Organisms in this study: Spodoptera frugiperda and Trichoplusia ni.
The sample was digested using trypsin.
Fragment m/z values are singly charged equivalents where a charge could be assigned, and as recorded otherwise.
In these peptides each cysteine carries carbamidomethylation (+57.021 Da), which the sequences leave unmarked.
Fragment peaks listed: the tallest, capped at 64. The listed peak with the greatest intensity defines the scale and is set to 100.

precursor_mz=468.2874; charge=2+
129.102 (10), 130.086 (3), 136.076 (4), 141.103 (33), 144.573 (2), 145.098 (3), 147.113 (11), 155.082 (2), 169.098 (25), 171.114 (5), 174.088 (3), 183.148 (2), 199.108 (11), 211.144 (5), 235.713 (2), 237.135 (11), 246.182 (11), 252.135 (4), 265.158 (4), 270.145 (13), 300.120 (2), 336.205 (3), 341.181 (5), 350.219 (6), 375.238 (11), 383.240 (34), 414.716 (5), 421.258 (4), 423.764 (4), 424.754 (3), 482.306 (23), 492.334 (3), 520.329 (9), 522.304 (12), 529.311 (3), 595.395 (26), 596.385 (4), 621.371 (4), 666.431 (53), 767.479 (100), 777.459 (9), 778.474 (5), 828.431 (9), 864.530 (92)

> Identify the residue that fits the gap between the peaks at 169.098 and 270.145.
Between the peaks lies a gap of 101.047, matching threonine (T), for which the residue mass is 101.048.

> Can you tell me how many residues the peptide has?
9 amino acid residues.

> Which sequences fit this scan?
1. APTALVHVK, confident, 99%

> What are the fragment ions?
| m/z | ion |
|---|---|
| 767.479 | y7 |
| 864.530 | y8 |
| 666.431 | y6 |
| 383.240 | y3 |
| 141.103 | a2 |
| 595.395 | y5 |
| 169.098 | b2 |
| 482.306 | y4 |
| 270.145 | b3 |
| 199.108 | internal PT |
| 375.238 | y7-H2O++ |
| 237.135 | internal VH |
| 246.182 | y2 |
| 147.113 | y1 |
| 129.102 | y1-H2O |
| 350.219 | internal LVH |
| 341.181 | b4 |
| 171.114 | internal PT-CO |
| 423.764 | y8-H2O++ |
| 421.258 | internal ALVH |
| 252.135 | b3-H2O |
| 336.205 | internal VHV |
| 130.086 | y1-NH3 |